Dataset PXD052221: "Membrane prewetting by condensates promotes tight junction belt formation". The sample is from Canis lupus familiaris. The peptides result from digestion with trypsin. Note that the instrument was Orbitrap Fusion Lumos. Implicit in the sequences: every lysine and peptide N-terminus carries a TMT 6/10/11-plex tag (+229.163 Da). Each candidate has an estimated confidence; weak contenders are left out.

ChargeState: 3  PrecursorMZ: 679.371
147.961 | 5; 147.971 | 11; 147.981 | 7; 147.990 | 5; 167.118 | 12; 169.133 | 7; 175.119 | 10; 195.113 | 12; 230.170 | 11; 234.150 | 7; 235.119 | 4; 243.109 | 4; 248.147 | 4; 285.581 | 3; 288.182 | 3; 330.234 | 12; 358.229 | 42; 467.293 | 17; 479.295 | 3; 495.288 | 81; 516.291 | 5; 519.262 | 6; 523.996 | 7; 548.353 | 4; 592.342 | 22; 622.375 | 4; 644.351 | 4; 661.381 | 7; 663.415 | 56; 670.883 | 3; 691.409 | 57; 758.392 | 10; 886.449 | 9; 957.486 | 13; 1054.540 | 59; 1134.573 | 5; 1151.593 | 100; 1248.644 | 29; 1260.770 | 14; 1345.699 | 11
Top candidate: QHPVPPPPAQNQNQVR
Est. probability: 0.99
Mods: only the fixed ones; Formula: C86[13C]4H143N28[15N]O25; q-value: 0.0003; From protein: Zyxin (ZYX, A0A8C0Q2X9); Location: 473-488; Precursor neutral mass: 2035.091 Da; Stretches of unproven order: N13-V15
Labelled peaks: 167.12 (int(PP-CO)) | 175.12 (y1+) | 195.11 (int(PP)) | 230.17 (whole tag) | 235.12 (int(HP)) | 243.11 (int(QN)) | 248.15 (b2++) | 330.23 (a1+) | 358.23 (b1+) | 467.29 (a2+) | 495.29 (b2+) | 516.29 (y4+) | 519.26 (y9-NH3++) | 592.34 (b3+) | 644.35 (y5+) | 663.42 (a4+) | 691.41 (b4+) | 758.39 (y6+) | 886.45 (y7+) | 957.49 (y8+) | 1054.54 (y9+) | 1134.57 (y10-NH3+) | 1151.59 (y10+) | 1248.64 (y11+) | 1345.70 (y12+)